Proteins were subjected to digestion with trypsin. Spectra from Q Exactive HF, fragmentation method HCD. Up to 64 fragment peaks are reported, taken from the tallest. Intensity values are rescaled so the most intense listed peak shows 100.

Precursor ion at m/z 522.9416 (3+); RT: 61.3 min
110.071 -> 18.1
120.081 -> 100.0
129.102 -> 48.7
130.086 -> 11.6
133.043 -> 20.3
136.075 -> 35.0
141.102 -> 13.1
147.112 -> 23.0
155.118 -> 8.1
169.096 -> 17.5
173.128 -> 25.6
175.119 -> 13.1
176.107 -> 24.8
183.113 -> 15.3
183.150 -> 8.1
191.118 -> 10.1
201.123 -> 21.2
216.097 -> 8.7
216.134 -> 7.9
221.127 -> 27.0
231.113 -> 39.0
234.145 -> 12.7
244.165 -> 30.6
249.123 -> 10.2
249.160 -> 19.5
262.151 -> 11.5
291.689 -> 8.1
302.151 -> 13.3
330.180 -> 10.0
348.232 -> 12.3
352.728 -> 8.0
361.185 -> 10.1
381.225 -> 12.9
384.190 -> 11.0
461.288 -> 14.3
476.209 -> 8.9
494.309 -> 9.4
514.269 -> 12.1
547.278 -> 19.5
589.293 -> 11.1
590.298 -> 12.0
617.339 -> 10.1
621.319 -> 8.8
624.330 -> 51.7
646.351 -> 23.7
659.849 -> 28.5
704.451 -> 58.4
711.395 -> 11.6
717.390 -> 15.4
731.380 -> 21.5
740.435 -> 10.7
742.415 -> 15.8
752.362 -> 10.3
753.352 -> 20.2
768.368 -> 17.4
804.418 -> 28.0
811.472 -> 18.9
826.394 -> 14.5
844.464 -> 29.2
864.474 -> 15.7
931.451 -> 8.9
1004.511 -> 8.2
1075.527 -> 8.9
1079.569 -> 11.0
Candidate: FTAPASQC[Carbamidomethyl]PIIHPK
Conf.: secure
Modified residues: carbamidomethylation on C8 | Formula: C71H111N19O19S | Theoretical neutral mass: 1565.8024 Da | Error: +0.3 ppm | Bond coverage: 9 of 13 | Order not fixed by the main ion series: F1-T2, P4-A5, S6-Q7, P9-I10
What each peak is: y1+ at 147.112, y2+ at 244.165, y3+ at 381.225, y3++ at 191.118, y4+ at 494.309, y6+ at 704.451, y6++ at 352.728, y7+ at 864.474, y9+ at 1079.569, y11++ at 624.330, y12++ at 659.849, b2+ at 249.123, y1-H2O+ at 129.102, y1-NH3+ at 130.086, b2-H2O+ at 231.113, b3-H2O+ at 302.151, a2+ at 221.127, int PASQ at 384.190, int PIIH at 461.288, immonium H at 110.071, immonium F at 120.081, immonium C(cam) at 133.043